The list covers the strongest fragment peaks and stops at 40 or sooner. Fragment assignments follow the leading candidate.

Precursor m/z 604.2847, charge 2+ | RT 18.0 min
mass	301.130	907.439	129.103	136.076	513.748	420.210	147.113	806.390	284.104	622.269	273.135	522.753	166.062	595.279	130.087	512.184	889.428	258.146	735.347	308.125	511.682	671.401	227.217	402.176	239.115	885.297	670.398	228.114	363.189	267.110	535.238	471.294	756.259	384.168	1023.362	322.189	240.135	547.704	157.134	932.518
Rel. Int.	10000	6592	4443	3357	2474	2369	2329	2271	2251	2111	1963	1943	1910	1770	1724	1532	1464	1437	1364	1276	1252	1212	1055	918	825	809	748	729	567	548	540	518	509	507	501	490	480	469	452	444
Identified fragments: 147.113 y1 | 363.189 y3 | 420.210 y4 | 535.238 y5 | 622.269 y6 | 735.347 y7 | 806.390 y8 | 907.439 y9 | 522.753 y10^2+ | 301.130 b2 | 402.176 b3 | 129.103 y1-H2O | 130.087 y1-NH3 | 258.146 y2-H2O | 889.428 y9-H2O | 513.748 y10-H2O^2+ | 384.168 b3-H2O | 273.135 a2 | 595.279 precursor-H2O^2+ | 239.115 internal HT | 136.076 Y immonium
Likeliest peptide: YHTAISDGSEK (99%)
Formula: C51H78N14O20; Theoretical neutral mass: 1206.5517 Da; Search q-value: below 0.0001; Species: Danio rerio; Order not shown by the fragments: S9-E10

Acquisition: The sample originates from Danio rerio. Digested with trypsin. Fragmentation | HCD.